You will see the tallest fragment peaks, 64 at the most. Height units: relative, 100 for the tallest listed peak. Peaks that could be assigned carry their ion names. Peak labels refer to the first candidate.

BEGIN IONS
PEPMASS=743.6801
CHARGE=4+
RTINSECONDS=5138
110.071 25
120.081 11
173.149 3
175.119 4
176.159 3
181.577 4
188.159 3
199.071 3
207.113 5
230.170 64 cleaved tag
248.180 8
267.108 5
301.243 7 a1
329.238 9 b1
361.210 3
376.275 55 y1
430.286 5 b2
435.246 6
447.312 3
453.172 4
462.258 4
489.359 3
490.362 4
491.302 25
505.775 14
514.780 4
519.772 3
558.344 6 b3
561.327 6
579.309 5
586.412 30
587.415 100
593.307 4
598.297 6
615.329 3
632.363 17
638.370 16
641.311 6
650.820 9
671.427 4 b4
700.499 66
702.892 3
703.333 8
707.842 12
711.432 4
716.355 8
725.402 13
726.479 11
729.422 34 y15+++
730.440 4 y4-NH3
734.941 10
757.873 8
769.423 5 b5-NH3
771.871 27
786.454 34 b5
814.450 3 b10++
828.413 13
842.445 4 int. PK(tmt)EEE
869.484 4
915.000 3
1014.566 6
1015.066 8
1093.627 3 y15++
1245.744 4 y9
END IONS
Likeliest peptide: (tmt)-VTQLDPK(tmt)EEEVSLQGINTRK(tmt) [good, 90%]
Calculated monoisotopic mass: 2970.6958 Da; Share of listed intensity explained: 30%; Backbone bonds with an ion: 8 of 19; Protein: Actin-binding protein WASF2 (Wasf2, Q8BH43)

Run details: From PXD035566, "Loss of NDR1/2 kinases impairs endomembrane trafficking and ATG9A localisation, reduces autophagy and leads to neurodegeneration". The material is from Mus musculus. Recorded for this sample: strain: C57BL/6J background; material: hippocampus; time: postnatal day 20; extract: total proteome (phospho-enrichment flow-through), high-pH reversed-phase fraction; tmt mix: 5 control and 5 Ndr1/2 double knockout hippocampi; fraction: high-pH fraction 4. Protein digestion was performed with trypsin. Spectra were acquired by HCD fragmentation; the instrument was Orbitrap Eclipse.